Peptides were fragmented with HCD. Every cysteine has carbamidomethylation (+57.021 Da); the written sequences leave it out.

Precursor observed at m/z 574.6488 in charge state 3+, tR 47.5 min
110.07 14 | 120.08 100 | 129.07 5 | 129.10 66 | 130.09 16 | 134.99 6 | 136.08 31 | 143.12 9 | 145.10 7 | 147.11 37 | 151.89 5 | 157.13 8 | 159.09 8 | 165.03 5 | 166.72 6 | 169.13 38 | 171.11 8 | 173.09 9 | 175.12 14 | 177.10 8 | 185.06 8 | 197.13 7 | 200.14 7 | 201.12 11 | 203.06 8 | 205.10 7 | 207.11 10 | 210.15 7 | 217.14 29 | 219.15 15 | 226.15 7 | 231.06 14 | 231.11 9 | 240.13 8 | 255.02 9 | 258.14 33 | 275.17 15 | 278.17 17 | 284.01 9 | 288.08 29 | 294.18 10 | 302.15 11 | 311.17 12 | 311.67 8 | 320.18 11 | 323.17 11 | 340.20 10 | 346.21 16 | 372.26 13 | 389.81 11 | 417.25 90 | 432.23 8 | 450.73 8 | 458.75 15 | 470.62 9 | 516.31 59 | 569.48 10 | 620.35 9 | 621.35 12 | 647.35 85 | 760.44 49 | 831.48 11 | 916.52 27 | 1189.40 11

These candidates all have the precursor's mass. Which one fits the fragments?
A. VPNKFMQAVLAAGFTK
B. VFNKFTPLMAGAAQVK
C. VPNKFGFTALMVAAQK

C
Matched fragment ions of the b and y series: 3 for A, 2 for B and 10 for C.

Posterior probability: 99%
Annotated peaks: 120.08 = Imm-F | 129.10 = y1-H2O | 130.09 = y1-NH3 | 143.12 = int(VA-CO) | 145.10 = int(TA-CO) | 147.11 = y1 | 169.13 = a2 | 171.11 = int(VA) | 173.09 = int(TA) | 177.10 = int(FG-CO) | 197.13 = b2 | 205.10 = int(FG) | 231.11 = int(MV) | 258.14 = y2-NH3 | 275.17 = y2 | 302.15 = int(MVA) | 311.17 = b3 | 340.20 = int(PNK) | 346.21 = y3 | 417.25 = y4 | 516.31 = y5 | 647.35 = y6 | 760.44 = y7 | 831.48 = y8